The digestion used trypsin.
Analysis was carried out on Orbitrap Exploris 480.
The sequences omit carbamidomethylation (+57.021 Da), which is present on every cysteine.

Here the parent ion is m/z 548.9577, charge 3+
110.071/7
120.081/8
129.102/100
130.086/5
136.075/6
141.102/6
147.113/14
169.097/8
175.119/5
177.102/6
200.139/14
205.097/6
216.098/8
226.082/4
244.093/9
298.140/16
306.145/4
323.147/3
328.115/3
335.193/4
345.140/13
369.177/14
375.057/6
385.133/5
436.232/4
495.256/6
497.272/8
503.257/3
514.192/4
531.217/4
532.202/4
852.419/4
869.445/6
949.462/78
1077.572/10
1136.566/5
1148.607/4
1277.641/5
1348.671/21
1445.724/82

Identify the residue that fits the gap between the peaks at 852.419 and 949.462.
The spacing comes out at 97.043. That corresponds to proline (P), residue mass 97.053.

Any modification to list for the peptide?
The answer is no.

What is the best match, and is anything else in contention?
AKPAEAKPEVEANYK
P(correct): 99%
Also possible: nothing close

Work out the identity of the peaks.
y1-H2O (129.102), y1-NH3 (130.086), Imm-Y (136.075), internal-PA-CO (141.102), y1 (147.113), internal-PA (169.097), b2 (200.139), internal-PAE (298.140), internal-PAEA (369.177), y4 (495.256), b5 (497.272), y7 (852.419), y8 (949.462), y9 (1077.572), y10 (1148.607), y11 (1277.641), y12 (1348.671), y13 (1445.724)

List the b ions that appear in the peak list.
b2 and b5.

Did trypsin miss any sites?
Count: 0.

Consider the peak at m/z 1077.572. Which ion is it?
Assignment for m/z 1077.572: y9, i.e. the last 9 residues (KPEVEANYK), charge 1+.

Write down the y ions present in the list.
y1, y4, y7, y8, y9, y10, y11, y12 and y13.